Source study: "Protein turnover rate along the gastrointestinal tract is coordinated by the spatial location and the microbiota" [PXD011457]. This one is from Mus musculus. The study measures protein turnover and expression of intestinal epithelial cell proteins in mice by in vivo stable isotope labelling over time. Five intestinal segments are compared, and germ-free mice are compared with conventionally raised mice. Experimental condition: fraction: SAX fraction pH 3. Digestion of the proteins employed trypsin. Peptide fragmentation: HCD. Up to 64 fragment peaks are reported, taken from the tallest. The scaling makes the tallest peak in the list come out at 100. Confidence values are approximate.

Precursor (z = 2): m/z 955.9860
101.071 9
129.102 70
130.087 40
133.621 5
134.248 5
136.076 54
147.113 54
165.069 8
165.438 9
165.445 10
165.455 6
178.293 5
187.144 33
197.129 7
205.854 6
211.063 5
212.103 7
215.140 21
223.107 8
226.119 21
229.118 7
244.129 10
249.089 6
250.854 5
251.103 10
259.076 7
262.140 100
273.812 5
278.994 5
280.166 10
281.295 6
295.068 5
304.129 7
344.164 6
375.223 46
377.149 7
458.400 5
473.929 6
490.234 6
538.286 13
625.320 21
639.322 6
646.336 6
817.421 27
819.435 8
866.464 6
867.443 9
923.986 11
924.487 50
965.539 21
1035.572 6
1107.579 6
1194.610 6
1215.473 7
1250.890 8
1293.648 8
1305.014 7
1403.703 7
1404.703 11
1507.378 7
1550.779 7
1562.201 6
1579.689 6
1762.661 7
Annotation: 101.071 is Imm-Q; 129.102 is y1-18; 130.087 is y1-17; 136.076 is Imm-Y; 147.113 is y1; 187.144 is a2; 197.129 is b2-18; 215.140 is b2; 223.107 is int(SY-28); 229.118 is int(LD); 244.129 is y2-18; 249.089 is int(TM(+15.99)); 251.103 is int(SY); 262.140 is y2; 344.164 is b3-18; 375.223 is y3; 377.149 is int(TM(+15.99)Q); 490.234 is b4; 538.286 is y4; 625.320 is y5; 923.986 is precursor-64(2+); 965.539 is y8; 1194.610 is y10; 1404.703 is y12-17
Candidate: ITM(+15.99)QNLNDRLASYLDK (confidence 0.80) / LTM(+15.99)QNLNDRLASYLDK (confidence 0.20)
The I/L forms fit the peaks equally well.
Precursor neutral mass: 1909.957 Da